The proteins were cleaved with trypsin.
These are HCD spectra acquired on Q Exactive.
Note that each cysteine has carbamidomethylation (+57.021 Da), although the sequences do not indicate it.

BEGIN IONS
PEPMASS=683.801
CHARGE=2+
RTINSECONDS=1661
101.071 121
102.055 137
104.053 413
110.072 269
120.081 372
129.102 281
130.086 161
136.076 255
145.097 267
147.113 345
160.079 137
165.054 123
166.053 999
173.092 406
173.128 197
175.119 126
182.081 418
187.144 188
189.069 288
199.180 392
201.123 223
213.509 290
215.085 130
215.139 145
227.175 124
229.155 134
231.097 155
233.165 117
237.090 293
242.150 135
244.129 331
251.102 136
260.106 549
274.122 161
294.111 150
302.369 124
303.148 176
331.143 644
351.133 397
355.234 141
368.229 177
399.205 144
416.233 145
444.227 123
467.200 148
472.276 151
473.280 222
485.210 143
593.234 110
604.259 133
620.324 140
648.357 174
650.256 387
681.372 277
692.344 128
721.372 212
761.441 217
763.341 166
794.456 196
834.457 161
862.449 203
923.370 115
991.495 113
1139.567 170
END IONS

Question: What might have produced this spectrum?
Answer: GMAAICIGGGQGGAM(ox) [secure]

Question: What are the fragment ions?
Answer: imm Q 101.071 | y1-CH4SO 102.055 | imm M 104.053 | y1 166.053 | y2-CH4SO 173.092 | b2 189.069 | y2 237.090 | b3 260.106 | internal MAA 274.122 | y3 294.111 | a4 303.148 | b4 331.143 | y4 351.133 | a5 416.233 | b5 444.227 | y7 593.234 | b6 604.259 | y8 650.256 | y9 763.341 | y10 923.370